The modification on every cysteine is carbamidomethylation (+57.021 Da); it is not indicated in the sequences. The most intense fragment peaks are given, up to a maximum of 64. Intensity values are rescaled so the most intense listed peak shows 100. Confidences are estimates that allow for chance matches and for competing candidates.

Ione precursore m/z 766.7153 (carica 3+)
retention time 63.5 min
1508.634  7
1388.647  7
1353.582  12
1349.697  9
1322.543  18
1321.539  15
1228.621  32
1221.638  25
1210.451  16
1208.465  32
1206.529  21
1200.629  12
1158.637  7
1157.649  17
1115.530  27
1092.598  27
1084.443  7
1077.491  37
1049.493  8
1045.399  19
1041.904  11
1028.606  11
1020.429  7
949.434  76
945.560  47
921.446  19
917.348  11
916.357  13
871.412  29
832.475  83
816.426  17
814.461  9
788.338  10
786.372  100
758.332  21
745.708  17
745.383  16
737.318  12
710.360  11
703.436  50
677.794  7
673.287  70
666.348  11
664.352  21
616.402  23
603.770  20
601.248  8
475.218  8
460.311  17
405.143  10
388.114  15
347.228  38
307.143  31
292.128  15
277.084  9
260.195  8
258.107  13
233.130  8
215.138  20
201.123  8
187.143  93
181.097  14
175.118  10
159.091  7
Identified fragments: int. IS = 201.12, int. QE = 258.11, y2 = 260.20, int. EM[Oxidation] = 277.08, int. YQ = 292.13, y3 = 347.23, int. QEM[Oxidation] = 405.14, y4 = 460.31, b8²⁺ = 475.22, b10²⁺ = 603.77, y6 = 616.40, y12-H2O²⁺ = 666.35, b6 = 673.29, y7 = 703.44, p-CH4SO³⁺ = 745.38, b7 = 786.37, y8-H2O = 814.46, y8 = 832.48, y9 = 945.56, b8 = 949.43, a9 = 1049.49, b9 = 1077.49, y10 = 1092.60, b10 = 1206.53, y11 = 1221.64, y12 = 1349.70, b11 = 1353.58
Leading candidate: TREGNDLYQEM[Oxidation]IESGVISLK, almost certain, 99%
PTMs: oxidation on M11
Precursor error: +1.4 ppm
Share of listed intensity explained: 55%
Backbone bonds with an ion: 12 of 19
Protein: ATP synthase subunit beta (A0A7M6UFJ1)
Protein positions: 231-250
Taxon: Nasonia vitripennis
Precursor neutral mass: 2297.124 Da
Residues the ladder does not order: T1-D6, G15-V16, L19-K20

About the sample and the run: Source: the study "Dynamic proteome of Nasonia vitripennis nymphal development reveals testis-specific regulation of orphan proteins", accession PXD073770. Derived from Nasonia vitripennis. Enzymatic digestion was performed using trypsin. Instrument used: Q Exactive HF.